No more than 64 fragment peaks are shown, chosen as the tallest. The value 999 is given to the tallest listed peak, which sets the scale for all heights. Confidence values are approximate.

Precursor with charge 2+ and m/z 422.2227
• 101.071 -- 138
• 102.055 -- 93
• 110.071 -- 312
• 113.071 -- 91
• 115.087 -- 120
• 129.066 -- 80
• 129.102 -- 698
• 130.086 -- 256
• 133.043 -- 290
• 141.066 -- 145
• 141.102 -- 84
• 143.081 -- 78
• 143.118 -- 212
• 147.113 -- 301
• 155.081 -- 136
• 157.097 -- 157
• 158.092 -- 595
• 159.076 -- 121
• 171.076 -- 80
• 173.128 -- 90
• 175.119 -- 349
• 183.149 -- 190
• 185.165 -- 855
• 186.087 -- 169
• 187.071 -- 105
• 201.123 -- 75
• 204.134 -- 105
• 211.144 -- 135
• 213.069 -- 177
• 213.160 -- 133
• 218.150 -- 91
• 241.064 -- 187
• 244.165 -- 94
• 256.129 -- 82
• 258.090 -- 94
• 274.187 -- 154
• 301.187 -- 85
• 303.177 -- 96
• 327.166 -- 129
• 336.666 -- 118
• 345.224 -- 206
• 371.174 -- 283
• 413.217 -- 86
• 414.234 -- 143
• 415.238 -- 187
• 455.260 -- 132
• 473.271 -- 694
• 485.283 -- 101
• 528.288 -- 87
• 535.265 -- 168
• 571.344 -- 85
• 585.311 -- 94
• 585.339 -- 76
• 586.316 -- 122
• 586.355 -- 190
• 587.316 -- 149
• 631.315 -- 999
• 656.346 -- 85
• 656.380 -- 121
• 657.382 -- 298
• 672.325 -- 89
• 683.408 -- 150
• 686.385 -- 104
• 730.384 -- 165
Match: C(cam)PLPGTAK [98%]
Modifications: carbamidomethylation on C1 | Formula: C36H62N10O11S | Monoisotopic mass: 842.4320 Da | Mass error: -1.4 ppm | Explained intensity: 30% | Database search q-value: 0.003 | Neutral mass: 842.431 Da | Stretches of unproven order: P4-T6
Peak identities:
  147.113 y1
  218.150 y2
  473.271 y5
  586.355 y6
  683.408 y7
  258.090 b2
  371.174 b3
  129.102 y1-H2O
  130.086 y1-NH3
  201.123 y2-NH3
  301.187 y3-H2O
  455.260 y5-H2O
  133.043 a1
  413.217 p-H2O 2+
  256.129 int PGT
  327.166 int PGTA

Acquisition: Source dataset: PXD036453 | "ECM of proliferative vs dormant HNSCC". The study's record names Homo sapiens and Mus musculus. Conditions of this sample: strain: HEp3; material: tumor xenograft; health: head and neck squamous cell carcinoma; tumor state: proliferative; extract: decellularized ECM-enriched insoluble fraction. For digestion, trypsin was used. Instrument of acquisition: LTQ Orbitrap Velos.